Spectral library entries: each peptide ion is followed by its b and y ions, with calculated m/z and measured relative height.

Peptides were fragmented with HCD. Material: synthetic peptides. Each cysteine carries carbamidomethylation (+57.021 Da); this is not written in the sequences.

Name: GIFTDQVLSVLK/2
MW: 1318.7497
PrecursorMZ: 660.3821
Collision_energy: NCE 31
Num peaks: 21
147.11 210 y1
171.11 360 b2
260.20 240 y2
318.18 190 b3
359.27 90 y3
393.76 20 y7++
419.23 110 b4
446.30 480 y4
451.27 20 y8++
501.80 60 y9++
534.26 30 b5
559.38 410 y5
575.33 260 y10++
658.45 280 y6
662.31 20 b6
761.38 50 b7
786.51 310 y7
874.47 20 b8
901.54 839 y8
1002.58 999 y9
1149.65 599 y10

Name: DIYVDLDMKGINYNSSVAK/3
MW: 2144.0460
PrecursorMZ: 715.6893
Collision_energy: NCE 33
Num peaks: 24
147.11 220 y1
218.15 340 y2
229.12 999 b2
317.22 120 y3
392.18 500 b3
404.25 110 y4
491.28 170 y5
498.26 20 y9++
590.82 200 y11++
605.33 220 y6
606.28 100 b5
656.34 320 y12++
713.85 200 y13++
768.39 210 y7
770.40 370 y14++
827.91 739 y15++
877.44 450 y16++
882.43 500 y8
958.97 470 y17++
995.52 170 y9
1052.54 959 y10
1180.63 250 y11
1311.67 80 y12
1426.70 70 y13

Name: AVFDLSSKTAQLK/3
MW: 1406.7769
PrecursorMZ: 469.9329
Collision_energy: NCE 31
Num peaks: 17
147.11 130 y1
171.11 230 b2
260.20 70 y2
388.26 20 y3
431.75 140 y8++
459.29 40 y4
488.30 340 y9++
545.81 290 y10++
560.34 120 y5
619.34 999 y11++
668.88 60 y12++
688.44 70 y6
720.36 10 b7
775.47 140 y7
862.50 280 y8
975.58 110 y9
1090.61 50 y10

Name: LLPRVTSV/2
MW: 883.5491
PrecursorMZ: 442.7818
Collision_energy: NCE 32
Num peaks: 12
118.09 420 y1
205.12 849 y2
240.67 180 b4++
281.17 20 y5++
290.20 10 b5++
306.17 90 y3
340.73 30 b6++
480.33 80 b4
579.40 999 b5
658.39 30 y6
680.45 529 b6
767.48 240 b7

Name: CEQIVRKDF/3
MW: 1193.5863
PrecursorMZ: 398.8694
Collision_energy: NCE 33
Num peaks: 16
166.09 641 y1
281.11 147 y2
283.16 53 y4++
290.08 305 b2
332.69 326 y5++
389.23 326 y6++
409.21 137 y3
418.14 231 b3
453.26 84 y7++
515.26 126 b8++
517.79 95 y8++
531.22 32 b4
565.31 526 y4
664.38 999 y5
777.46 505 y6
905.52 53 y7

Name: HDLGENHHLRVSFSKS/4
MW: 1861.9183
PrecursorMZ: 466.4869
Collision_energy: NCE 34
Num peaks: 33
106.05 879 y1
212.10 30 b4++
234.14 180 y2
253.09 999 b2
321.18 60 y3
354.20 50 y9+++
366.18 180 b3
399.89 100 y10+++
402.18 70 b7++
403.87 100 b10+++
405.73 40 y7++
423.20 160 b4
436.89 50 b11+++
465.90 170 b12+++
470.70 50 b8++
499.92 50 y13+++
514.92 80 b13+++
530.80 310 y9++
537.62 40 y14+++
543.93 190 b14+++
552.24 240 b5
555.28 40 y5
575.96 60 y15+++
599.33 100 y10++
605.30 100 b10++
654.83 60 b11++
656.35 50 y11++
666.28 290 b6
698.35 160 b12++
749.38 100 y13++
803.34 140 b7
810.45 70 y7
923.53 50 y8

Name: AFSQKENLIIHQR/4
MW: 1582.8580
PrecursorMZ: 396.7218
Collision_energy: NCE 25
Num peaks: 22
175.12 30 y1
219.11 120 b2
220.62 100 y3++
277.16 120 y4++
303.18 100 y2
333.71 70 y5++
384.23 40 y9+++
390.25 20 y6++
426.91 30 y10+++
440.24 390 y3
447.27 40 y7++
455.92 999 y11+++
504.95 260 y12+++
511.79 80 y8++
553.32 619 y4
575.84 370 y9++
639.87 20 y10++
666.40 150 y5
683.38 50 y11++
779.49 20 y6
893.53 20 y7
1022.57 20 y8

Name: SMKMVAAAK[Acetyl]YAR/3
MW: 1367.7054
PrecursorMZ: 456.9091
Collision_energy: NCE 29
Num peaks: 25
175.12 190 y1
205.11 30 y3++
219.08 30 b2
246.16 250 y2
290.17 170 y4++
324.66 40 b6++
325.68 170 y5++
347.17 40 b3
360.18 10 b7++
361.20 50 y6++
409.22 999 y3
446.26 10 y8++
478.22 120 b4
575.82 50 y10++
577.28 210 b5
579.32 709 y4
648.32 350 b6
650.36 709 y5
719.36 220 b7
721.40 330 y6
790.40 120 b8
792.44 90 y7
891.50 40 y8
960.50 10 b9
1022.55 10 y9

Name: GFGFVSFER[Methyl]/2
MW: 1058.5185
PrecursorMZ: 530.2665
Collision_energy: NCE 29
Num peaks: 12
189.13 90 y1
205.10 390 b2
262.12 380 b3
318.18 40 y2
326.18 20 y5++
409.19 90 b4
465.25 130 y3
508.26 30 b5
552.28 999 y4
651.35 979 y5
798.41 180 y6
855.44 909 y7

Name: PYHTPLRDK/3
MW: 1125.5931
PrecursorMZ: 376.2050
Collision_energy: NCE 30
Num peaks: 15
147.11 60 y1
199.59 120 b3++
250.12 40 b4++
261.12 50 b2
262.14 20 y2
314.69 210 y5++
365.22 60 y6++
398.18 250 b3
418.24 80 y3
433.75 80 y7++
490.75 30 b8++
515.28 70 y8++
531.32 190 y4
628.38 999 y5
729.43 360 y6

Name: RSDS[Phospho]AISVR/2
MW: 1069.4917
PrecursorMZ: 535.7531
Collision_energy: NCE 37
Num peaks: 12
175.12 999 y1
244.14 90 b2
274.19 50 y2
359.17 110 b3
361.22 140 y3
474.30 100 y4
526.17 20 b4
545.34 130 y5
597.20 70 b5
710.29 90 b6
797.32 20 b7
896.39 30 b8

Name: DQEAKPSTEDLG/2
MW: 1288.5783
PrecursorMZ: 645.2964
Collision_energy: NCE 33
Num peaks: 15
189.12 410 y2
244.09 999 b2
373.14 589 b3
444.17 340 b4
534.24 60 y5
572.27 70 b5
607.78 110 b11++
718.33 140 y7
756.35 70 b7
846.42 130 y8
857.40 70 b8
917.46 180 y9
986.44 80 b9
1046.50 120 y10
1101.47 629 b10

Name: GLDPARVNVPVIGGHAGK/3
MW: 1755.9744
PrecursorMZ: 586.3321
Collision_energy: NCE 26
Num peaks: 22
171.11 187 b2
275.17 42 y3
286.14 187 b3
320.18 62 y7++
412.23 146 y4
418.24 999 y9++
461.76 312 b9++
467.78 42 y10++
469.25 62 y5
510.29 270 b10++
526.27 354 y6
559.82 83 b11++
610.33 21 b6
639.36 562 y7
709.40 21 b7
736.43 812 y15++
738.43 166 y8
793.94 520 y16++
823.44 375 b8
835.48 770 y9
922.51 624 b9
1118.63 104 b11

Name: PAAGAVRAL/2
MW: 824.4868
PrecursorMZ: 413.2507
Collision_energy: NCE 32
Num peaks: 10
132.10 30 y1
169.10 270 b2
240.13 30 b3
297.16 30 b4
359.24 20 y3
458.31 60 y4
529.35 60 y5
586.37 669 y6
657.40 999 y7
728.44 20 y8